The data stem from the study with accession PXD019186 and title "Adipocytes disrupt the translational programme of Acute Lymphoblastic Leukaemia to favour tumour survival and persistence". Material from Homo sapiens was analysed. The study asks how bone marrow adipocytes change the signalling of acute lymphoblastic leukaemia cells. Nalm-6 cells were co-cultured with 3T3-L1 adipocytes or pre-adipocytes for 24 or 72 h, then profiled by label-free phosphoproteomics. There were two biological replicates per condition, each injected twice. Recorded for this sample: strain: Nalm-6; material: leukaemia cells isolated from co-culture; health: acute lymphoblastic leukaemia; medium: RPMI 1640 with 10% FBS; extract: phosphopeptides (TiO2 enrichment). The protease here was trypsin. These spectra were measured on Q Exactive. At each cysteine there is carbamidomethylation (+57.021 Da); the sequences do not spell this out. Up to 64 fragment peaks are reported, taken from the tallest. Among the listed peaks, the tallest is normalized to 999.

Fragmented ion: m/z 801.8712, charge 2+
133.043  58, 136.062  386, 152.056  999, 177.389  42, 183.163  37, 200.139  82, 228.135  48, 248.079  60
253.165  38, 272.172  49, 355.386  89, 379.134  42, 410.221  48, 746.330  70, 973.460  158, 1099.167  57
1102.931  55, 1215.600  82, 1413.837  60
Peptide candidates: {"NLCEININDNMPR": "90%"}
Mods: only the fixed ones; Elemental formula: C64H107N21O23S2; Share of listed intensity explained: 22%; Cleavages seen: 5 of 12; From protein: WD repeat-containing protein 91 (WDR91, A4D1P6); Protein positions: 485-497; Observed mass: 1601.728 Da; Residues whose order the peaks leave open: N1-L2, E4-I5, N6-I7, N8-M11, P12-R13
Fragment assignments:
- immonium C(cam), 133.043
- a2+, 200.139
- b2+, 228.135
- y2+, 272.172
- y6+, 746.330
- y8+, 973.460
- y10+, 1215.600